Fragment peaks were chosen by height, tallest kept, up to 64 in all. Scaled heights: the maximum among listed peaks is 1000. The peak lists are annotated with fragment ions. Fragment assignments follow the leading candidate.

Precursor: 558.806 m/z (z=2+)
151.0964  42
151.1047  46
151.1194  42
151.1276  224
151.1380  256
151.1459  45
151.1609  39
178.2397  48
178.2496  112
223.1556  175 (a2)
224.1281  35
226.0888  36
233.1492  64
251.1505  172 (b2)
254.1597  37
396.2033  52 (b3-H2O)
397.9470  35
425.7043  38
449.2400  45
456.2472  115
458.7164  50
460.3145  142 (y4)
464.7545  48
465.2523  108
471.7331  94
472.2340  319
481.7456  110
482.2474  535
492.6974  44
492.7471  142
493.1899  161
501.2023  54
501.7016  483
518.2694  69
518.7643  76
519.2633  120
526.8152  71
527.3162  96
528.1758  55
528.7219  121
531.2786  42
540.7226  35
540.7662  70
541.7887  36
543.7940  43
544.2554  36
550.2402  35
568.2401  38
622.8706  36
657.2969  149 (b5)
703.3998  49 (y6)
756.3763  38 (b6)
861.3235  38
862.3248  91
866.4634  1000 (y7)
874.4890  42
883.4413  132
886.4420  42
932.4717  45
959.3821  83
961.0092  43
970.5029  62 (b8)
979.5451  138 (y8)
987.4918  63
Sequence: HIYQDVTLK
Confidence: 99%
Alternative assignments: n/a
Modified residues: none; Molecular formula: C51H81N13O15; Theoretical neutral mass: 1115.5975 Da; Bond coverage: 6 of 8; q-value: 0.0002; Organism: Homo sapiens; Observed mass: 1115.597 Da; Order not fixed by the main ion series: Q4-D5, T7-L8

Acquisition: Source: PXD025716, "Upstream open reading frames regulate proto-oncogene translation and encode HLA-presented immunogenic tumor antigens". The sample was sourced from Homo sapiens. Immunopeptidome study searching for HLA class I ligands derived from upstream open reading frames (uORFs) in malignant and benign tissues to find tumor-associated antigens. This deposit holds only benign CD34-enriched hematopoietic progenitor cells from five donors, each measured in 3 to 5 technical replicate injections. These are peptides measured without any protease digest. MS/MS fragmentation: CID.